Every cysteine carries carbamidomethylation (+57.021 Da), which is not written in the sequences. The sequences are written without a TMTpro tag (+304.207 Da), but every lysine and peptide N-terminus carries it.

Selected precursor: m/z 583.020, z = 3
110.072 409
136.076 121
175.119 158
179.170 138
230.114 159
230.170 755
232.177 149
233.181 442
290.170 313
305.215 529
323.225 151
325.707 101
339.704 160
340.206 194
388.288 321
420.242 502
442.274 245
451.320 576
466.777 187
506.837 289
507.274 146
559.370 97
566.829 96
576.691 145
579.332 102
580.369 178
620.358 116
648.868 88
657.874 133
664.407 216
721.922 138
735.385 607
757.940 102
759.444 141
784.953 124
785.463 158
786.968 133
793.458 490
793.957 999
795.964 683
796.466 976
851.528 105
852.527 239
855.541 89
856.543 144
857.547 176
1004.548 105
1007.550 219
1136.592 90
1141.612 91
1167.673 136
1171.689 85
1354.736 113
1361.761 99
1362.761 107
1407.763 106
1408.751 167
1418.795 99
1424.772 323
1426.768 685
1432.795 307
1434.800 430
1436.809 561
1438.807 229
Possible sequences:
#1 DSLDKEK (confidence 99%)
Modified residues: only the fixed ones
Calculated monoisotopic mass: 1746.0345 Da
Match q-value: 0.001
Protein match: Ceruloplasmin (CP, P00450)
Location: 203-209
Protein's organism: Homo sapiens
Observed mass: 1746.038 Da
Peak assignments: y1 +K (451.320); y2 +E (580.369); y3^2 +K (506.837); y6^2 +SLD (664.407); b1 +D (420.242); b2 +S (507.274); b3 +L (620.358); b4 +D (735.385); b6^2 +KE (648.868); tag ion (305.215)

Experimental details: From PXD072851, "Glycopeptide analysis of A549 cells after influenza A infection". Recorded for this sample: organism: Homo sapiens; influenza A virus; strain: A549; material: cells; fraction: F13. The protease here was trypsin. Fragmentation method: HCD.